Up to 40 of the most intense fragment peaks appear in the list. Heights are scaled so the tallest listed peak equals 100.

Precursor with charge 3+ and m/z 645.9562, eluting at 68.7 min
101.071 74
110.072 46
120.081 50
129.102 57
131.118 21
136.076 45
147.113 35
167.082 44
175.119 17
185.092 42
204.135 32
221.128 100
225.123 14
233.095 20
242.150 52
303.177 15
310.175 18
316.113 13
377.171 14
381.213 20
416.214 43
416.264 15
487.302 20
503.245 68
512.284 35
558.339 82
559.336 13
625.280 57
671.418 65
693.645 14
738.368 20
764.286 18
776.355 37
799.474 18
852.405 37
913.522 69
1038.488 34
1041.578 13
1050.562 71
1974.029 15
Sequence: EMIQHC(cam)VDANIDEAYK
Probability correct: 0.90
Other candidates: nothing close
PTMs: carbamidomethylation on C6 | Calculated mass: 1934.8502 Da | Mass error: -1.8 ppm | Explained intensity: 32% | Neutral mass: 1934.847 Da
Marked peaks: 101.07 = Imm-Q, 110.07 = Imm-H, 129.10 = y1-H2O, 136.08 = Imm-Y, 147.11 = y1, 233.10 = a2, 310.18 = y2, 316.11 = int. DEA, 381.21 = y3, 625.28 = y5, 738.37 = y6, 852.41 = y7, 1038.49 = y9

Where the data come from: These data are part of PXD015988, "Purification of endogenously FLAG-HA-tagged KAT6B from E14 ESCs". Sample from Mus musculus. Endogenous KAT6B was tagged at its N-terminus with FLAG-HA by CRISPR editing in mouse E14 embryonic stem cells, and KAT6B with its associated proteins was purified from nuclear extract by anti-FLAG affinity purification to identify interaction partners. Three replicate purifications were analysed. Conditions of this sample: strain: E14 embryonic stem cells; material: nuclear extract; genotype: endogenous N-terminal FLAG-HA-tagged Kat6b; treatment: FLAG affinity purification, bait KAT6B; extract: anti-FLAG pull-down eluate, in-gel trypsin digest. The digesting enzyme was trypsin. Tandem mass spectra were obtained on Orbitrap Fusion Lumos by means of HCD fragmentation.